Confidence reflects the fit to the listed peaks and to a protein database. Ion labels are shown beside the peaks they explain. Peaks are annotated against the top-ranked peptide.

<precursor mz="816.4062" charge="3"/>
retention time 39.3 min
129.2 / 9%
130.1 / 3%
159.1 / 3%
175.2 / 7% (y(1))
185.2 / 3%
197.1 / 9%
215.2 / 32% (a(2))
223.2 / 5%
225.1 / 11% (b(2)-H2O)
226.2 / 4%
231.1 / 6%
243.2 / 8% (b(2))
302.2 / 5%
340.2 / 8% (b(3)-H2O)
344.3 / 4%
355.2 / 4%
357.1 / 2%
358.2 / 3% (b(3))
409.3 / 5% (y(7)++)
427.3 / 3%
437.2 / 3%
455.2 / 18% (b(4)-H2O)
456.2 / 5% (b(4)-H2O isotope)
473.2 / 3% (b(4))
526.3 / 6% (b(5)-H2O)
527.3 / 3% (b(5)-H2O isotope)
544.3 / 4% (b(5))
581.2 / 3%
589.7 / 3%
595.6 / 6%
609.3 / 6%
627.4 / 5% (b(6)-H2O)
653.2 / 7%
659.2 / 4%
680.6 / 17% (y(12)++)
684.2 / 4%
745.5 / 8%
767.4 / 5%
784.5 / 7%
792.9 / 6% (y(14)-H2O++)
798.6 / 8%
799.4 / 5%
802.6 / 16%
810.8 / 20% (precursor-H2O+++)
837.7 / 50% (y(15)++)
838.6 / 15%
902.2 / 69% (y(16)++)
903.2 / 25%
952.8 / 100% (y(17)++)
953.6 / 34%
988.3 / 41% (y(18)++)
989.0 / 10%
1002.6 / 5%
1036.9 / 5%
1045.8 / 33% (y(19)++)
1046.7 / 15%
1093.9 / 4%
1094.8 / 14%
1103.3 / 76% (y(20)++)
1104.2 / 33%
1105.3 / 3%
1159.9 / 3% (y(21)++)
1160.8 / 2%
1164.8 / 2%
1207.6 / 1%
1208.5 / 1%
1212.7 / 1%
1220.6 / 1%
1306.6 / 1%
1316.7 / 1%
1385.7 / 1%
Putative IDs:
1) ELDDATEANEGLSREVSTLKNR - very strong, 99%
Modified residues: none | Explained intensity: 62% | Bonds covered: 10 of 21 | Species: Mus musculus | Precursor neutral mass: 2446.197 Da | Residues the ladder does not order: A8-E10, G11-E15, V16-N21

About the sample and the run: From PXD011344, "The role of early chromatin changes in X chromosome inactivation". The sample was obtained from Mus musculus. Nuclear extracts, anti-FLAG M2 magnetic bead IP, on-bead trypsin/LysC digestion, C18 StageTip desalting; nano-LC on 50 cm C18 column, 100 min gradient, Orbitrap Fusion with HCD fragmentation and ion trap MS2; label-free quantification. Sample conditions: strain: TX1072 female embryonic stem cell line or derived clone; material: embryonic stem cell nuclear extract; extract: anti-FLAG immunoprecipitation, on-bead digest. Cleavage enzyme: trypsin. Spectra were acquired by HCD fragmentation; the instrument was Orbitrap Fusion. The fragment scans are low resolution (about ±0.5 m/z).